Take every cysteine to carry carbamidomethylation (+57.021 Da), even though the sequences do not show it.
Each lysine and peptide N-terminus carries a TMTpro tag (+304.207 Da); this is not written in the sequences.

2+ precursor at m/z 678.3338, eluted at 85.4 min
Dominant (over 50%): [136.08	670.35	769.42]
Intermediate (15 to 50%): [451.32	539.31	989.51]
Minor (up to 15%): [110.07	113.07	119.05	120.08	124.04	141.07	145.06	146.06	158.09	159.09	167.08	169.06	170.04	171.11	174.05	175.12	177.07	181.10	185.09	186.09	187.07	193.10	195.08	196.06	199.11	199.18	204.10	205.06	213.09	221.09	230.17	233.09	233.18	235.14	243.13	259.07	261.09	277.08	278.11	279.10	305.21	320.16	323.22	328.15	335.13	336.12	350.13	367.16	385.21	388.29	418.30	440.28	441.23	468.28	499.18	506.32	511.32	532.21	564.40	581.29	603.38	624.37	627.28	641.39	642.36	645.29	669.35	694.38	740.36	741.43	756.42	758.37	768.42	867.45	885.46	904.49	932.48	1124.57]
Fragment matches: [(204.10, "y2+ +NA"), (367.16, "y3+ +Y"), (468.28, "b1+ +Y"), (539.31, "b2+ +A"), (670.35, "b3+ +M"), (769.42, "b4+ +V"), (932.48, "b5+ +Y"), (989.51, "b6+ +G"), (186.09, "y2-H2O+"), (187.07, "y2-NH3+"), (350.13, "y3-NH3+"), (440.28, "a1+"), (511.32, "a2+"), (642.36, "a3+"), (741.43, "a4+"), (904.49, "a5+"), (193.10, "int. YG-CO"), (221.09, "int. YG"), (278.11, "int. YN"), (320.16, "int. VYG"), (335.13, "int. GYN"), (136.08, "imm. Y"), (305.21, "cleaved tag")]
Top candidate: YAMVYGYNA
Certainty: 99%
Theoretical neutral mass: 1354.6552 Da; Error: -1.6 ppm; Intensity explained: 72%; Backbone bonds with an ion: 7 of 8; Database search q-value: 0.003; From protein: Matrix Gla protein (MGP, P08493); Residues: 82-90; Stretches of unproven order: N8-A9

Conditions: The material is from Homo sapiens. The protease used was trypsin. Recorded with HCD fragmentation (instrument: Orbitrap Exploris 480).